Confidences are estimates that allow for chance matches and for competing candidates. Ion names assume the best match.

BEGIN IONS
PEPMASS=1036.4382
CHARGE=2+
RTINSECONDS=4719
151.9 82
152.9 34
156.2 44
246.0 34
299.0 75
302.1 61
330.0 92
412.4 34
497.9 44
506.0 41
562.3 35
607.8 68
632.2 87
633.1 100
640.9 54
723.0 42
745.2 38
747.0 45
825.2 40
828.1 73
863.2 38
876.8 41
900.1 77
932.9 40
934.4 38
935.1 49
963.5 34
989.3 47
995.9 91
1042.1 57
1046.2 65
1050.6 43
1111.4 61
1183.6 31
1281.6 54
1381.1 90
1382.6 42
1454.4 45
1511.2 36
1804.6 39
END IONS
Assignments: 246.0: y2 +AR | 632.2: y6 | 963.5: y9 +SED | 863.2: b8 | 745.2: b7-NH3
Possible peptides:
* QGDM[Oxidation]DQATVFSEDPAAM[Oxidation]AR, very likely, 90%
Molecular formula: C83H130N24O34S2
Calculated monoisotopic mass: 2070.8623 Da
Error: -0.2 ppm
Intensity explained: 11%
Bonds covered: 4 of 18
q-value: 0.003
From protein: 1-(5-phosphoribosyl)-5-[(5-phosphoribosylamino)methylideneamino] imidazole-4-carboxamide isomerase (hisA, Q0K692)
Taxon: Cupriavidus necator
Order not shown by the fragments: Q1-T8, V9-F10, S11-D13, P14-M17, A18-R19

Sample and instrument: Source organism: Cupriavidus necator H16. Cell lysis and trypsin digestion by pressure cycling; nanoLC 240 min on Ultimate 3000 with Orbitrap Fusion Lumos, data-dependent OT-IT acquisition; label-free quantification in Proteome Discoverer. Experimental condition: strain: H16 (ATCC 17699); material: cell pellet; medium: defined minimal medium DSM 55 modified. Peptides were generated by digestion with trypsin. The experiment used Orbitrap Fusion Lumos as its mass spectrometer. Fragment m/z values are accurate only to about 0.5.